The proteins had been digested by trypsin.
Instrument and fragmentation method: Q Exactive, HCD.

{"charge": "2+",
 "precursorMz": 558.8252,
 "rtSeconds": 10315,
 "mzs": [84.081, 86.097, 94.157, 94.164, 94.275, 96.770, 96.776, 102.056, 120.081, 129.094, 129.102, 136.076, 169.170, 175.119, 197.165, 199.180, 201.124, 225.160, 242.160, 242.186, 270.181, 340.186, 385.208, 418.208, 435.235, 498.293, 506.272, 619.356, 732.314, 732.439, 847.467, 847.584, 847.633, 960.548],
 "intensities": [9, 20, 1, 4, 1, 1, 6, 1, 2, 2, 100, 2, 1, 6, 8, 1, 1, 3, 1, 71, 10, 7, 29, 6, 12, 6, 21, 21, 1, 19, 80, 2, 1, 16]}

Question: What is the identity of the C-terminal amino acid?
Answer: Arginine (R)

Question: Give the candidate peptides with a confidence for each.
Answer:
1. [Carbamidomethyl]-VIDLLAPYR, probability 85%

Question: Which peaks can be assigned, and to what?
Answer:
m/z 86.097: L/I immonium
m/z 129.102: a1
m/z 136.076: Y immonium
m/z 175.119: y1
m/z 242.186: a2
m/z 270.181: b2
m/z 385.208: b3
m/z 418.208: y3-NH3
m/z 435.235: y3
m/z 498.293: b4
m/z 506.272: y4
m/z 619.356: y5
m/z 732.439: y6
m/z 847.467: y7
m/z 960.548: y8

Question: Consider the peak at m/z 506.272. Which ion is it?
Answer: The peak at m/z 506.272 comes from y4, that is, the last 4 residues (APYR), charge 1+.

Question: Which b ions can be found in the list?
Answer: b2, b3 and b4.

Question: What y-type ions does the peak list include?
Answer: y1, y3, y4, y5, y6, y7 and y8.

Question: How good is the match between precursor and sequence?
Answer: The theoretical m/z is 558.8242, which gives an error of +1.7 ppm.